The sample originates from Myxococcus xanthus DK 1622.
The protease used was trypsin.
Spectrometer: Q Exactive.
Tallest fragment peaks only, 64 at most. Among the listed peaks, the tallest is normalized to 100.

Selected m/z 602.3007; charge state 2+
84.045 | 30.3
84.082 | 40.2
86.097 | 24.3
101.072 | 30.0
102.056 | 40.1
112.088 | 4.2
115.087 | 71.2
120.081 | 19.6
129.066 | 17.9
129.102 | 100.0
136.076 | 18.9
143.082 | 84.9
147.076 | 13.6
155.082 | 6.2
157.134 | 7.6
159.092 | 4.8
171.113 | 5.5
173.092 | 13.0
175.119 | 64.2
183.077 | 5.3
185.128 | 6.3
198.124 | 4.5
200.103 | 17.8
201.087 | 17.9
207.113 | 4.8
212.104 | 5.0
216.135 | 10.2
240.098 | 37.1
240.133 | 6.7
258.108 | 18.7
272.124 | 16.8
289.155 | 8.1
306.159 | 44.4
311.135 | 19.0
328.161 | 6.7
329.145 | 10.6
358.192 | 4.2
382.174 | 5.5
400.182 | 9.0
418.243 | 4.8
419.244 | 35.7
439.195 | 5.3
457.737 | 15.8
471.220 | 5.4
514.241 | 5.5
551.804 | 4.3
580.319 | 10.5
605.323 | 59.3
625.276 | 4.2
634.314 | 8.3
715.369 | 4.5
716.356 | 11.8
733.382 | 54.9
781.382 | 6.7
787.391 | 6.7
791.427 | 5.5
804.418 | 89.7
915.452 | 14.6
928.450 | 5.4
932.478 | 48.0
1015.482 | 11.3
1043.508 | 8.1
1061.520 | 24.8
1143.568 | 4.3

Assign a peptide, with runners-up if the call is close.
* AAEQAQWLMR, probability 99%

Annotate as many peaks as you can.
m/z 175.119: y1+
m/z 306.159: y2+
m/z 419.244: y3+
m/z 605.323: y4+
m/z 733.382: y5+
m/z 804.418: y6+
m/z 932.478: y7+
m/z 1061.520: y8+
m/z 143.082: b2+
m/z 272.124: b3+
m/z 400.182: b4+
m/z 471.220: b5+
m/z 716.356: y5-NH3+
m/z 787.391: y6-NH3+
m/z 915.452: y7-NH3+
m/z 1043.508: y8-H2O+
m/z 382.174: b4-H2O+
m/z 115.087: a2+
m/z 173.092: internal-AE-CO
m/z 183.077: internal-AE-H2O
m/z 200.103: internal-QA
m/z 201.087: internal-AE
m/z 240.098: internal-EQ-H2O
m/z 258.108: internal-EQ
m/z 311.135: internal-AEQ-H2O
m/z 328.161: internal-QAQ
m/z 329.145: internal-AEQ
m/z 514.241: internal-QAQW
m/z 84.045: immonium E-H2O
m/z 86.097: immonium L/I
m/z 101.072: immonium Q
m/z 102.056: immonium E
m/z 112.088: immonium R-NH3
m/z 159.092: immonium W

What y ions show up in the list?
y1, y2, y3, y4, y5, y6, y7 and y8.